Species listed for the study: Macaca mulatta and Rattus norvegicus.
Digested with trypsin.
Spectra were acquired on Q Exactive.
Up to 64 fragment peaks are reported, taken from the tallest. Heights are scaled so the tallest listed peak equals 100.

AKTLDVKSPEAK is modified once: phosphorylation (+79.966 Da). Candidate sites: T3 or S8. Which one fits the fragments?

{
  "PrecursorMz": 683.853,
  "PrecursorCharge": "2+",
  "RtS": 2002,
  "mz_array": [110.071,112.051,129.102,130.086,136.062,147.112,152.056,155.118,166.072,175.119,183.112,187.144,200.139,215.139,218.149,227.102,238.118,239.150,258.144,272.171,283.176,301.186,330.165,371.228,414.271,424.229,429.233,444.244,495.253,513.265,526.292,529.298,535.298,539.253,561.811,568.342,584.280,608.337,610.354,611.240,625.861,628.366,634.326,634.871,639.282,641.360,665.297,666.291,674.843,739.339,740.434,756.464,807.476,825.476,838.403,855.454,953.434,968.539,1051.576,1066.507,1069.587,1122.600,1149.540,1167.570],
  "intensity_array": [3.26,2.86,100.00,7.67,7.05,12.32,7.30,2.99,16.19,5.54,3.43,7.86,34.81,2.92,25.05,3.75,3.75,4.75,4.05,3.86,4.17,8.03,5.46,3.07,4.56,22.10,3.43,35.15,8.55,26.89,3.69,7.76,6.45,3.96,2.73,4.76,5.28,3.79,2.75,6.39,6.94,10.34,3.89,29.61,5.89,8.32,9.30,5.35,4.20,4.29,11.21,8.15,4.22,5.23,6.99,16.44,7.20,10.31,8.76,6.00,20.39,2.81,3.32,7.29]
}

b3 at 301.186, b6 at 628.366 and b7 at 756.464 can be explained by S8 but not by T3. S8 bears the modification, and the peptide is AKTLDVKS[+79.9663]PEAK.

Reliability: 0.99
Fragment ions:
129.102 → y1-H2O
130.086 → y1-NH3
147.112 → y1
183.112 → b2-NH3
187.144 → int(TL-CO)
200.139 → b2
215.139 → int(TL)
218.149 → y2
227.102 → int(PE)
283.176 → b3-H2O
301.186 → b3
330.165 → y3-NH3
414.271 → b4
429.233 → int(TLDV)
444.244 → y4
513.265 → y5-H3PO4
526.292 → b10-H3PO4++
529.298 → b5
535.298 → y10-H3PO4++
561.811 → b11-H3PO4++
584.280 → y10++
610.354 → b6-H2O
611.240 → y5
628.366 → b6
634.871 → p-H3PO4++
641.360 → y6-H3PO4
674.843 → p-H2O++
739.339 → y6
740.434 → y7-H3PO4
756.464 → b7
825.476 → b8-H3PO4
838.403 → y7
855.454 → y8-H3PO4
953.434 → y8
968.539 → y9-H3PO4
1051.576 → b10-H3PO4
1066.507 → y9
1069.587 → y10-H3PO4
1122.600 → b11-H3PO4
1149.540 → b10
1167.570 → y10